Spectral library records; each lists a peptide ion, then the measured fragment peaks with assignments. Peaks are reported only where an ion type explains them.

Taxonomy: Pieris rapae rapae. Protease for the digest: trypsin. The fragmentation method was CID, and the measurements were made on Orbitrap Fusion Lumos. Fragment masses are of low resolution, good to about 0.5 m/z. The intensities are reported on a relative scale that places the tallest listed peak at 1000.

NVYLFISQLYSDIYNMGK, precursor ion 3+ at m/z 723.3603
449.06 = 204 (y4)
539.91 = 194 (b9^2)
612.23 = 1000 (y5)
613.11 = 219 (y5+i)
709.88 = 281 (y12^2)
750.30 = 156 (b6)
778.85 = 198 (b13^2)
840.28 = 320 (y7)
896.36 = 130 (y15^2)
917.38 = 268 (b15^2)
927.27 = 163 (y8)
947.34 = 345 (b8-H2O)
978.28 = 468 (y16^2)
982.90 = 168 (b16^2)
1078.36 = 162 (b9)
1090.41 = 209 (y9)
1223.58 = 184 (b10-H2O)
Certainty: 99%